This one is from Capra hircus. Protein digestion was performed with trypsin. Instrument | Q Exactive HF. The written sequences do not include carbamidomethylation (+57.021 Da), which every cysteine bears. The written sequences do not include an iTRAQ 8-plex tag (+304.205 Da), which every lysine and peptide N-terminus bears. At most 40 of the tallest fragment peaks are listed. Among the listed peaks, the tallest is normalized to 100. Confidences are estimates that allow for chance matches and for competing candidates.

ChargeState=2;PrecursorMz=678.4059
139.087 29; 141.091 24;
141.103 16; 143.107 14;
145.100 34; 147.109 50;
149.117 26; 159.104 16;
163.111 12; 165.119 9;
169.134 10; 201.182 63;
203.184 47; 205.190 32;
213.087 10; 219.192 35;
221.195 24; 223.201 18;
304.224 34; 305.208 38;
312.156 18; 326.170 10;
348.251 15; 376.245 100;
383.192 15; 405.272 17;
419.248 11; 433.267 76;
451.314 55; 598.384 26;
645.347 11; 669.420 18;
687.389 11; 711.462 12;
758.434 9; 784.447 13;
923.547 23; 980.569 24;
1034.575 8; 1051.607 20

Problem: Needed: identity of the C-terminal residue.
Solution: Lysine, symbol K.

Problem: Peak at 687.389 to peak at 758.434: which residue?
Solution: Gap of 71.045 observed, consistent with residue mass 71.037 for alanine (A).

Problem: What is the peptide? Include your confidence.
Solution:
  APVDAFK: 0.99

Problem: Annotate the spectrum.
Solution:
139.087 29 ?; 141.091 24 ?;
141.103 16 ?; 143.107 14 ?;
145.100 34 ?; 147.109 50 ?;
149.117 26 ?; 159.104 16 ?;
163.111 12 ?; 165.119 9 ?;
169.134 10 ?; 201.182 63 ?;
203.184 47 ?; 205.190 32 ?;
213.087 10 ?; 219.192 35 ?;
221.195 24 ?; 223.201 18 ?;
304.224 34 ?; 305.208 38 ?;
312.156 18 internal PVD; 326.170 10 ?;
348.251 15 a1; 376.245 100 b1;
383.192 15 internal PVDA; 405.272 17 ?;
419.248 11 ?; 433.267 76 ?;
451.314 55 y1; 598.384 26 y2;
645.347 11 ?; 669.420 18 y3;
687.389 11 b4; 711.462 12 ?;
758.434 9 b5; 784.447 13 y4;
923.547 23 ?; 980.569 24 y6;
1034.575 8 ?; 1051.607 20 ?

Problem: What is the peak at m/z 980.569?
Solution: The m/z 980.569 peak is y6, meaning the last 6 residues (PVDAFK), charge 1+.